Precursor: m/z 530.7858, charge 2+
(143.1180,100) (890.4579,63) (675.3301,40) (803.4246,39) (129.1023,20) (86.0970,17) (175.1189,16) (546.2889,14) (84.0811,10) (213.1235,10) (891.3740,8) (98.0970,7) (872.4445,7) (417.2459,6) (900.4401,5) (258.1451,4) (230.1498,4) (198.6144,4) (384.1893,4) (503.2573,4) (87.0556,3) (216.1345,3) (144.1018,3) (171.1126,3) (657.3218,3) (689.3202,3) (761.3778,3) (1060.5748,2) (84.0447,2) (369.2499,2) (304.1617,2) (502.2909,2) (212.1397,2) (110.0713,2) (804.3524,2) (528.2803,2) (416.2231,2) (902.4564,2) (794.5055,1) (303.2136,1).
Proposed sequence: AVSKELEER
Assignment confidence: toss-up
Alternatives: AVKSELEER - long shot
Measured neutral mass: 1059.557 Da
Assigned peaks for the first candidate:
84.0447 → Imm-E-H2O
84.0811 → Imm-K-NH3
86.0970 → Imm-L/I
143.1180 → a2+
171.1126 → b2+
175.1189 → y1+
216.1345 → int. SK
230.1498 → a3+
258.1451 → b3+
304.1617 → y2+
528.2803 → y4-H2O+
546.2889 → y4+
657.3218 → y5-H2O+
675.3301 → y5+
803.4246 → y6+
872.4445 → y7-H2O+
890.4579 → y7+

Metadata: The specimen is from Schistosoma mansoni. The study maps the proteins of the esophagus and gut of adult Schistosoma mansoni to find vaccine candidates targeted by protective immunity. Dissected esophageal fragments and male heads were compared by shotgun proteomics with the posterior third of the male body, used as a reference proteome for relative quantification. The sample: material: esophageal fragment; time: adult, 45 days after mouse infection. The proteins underwent trypsin digestion.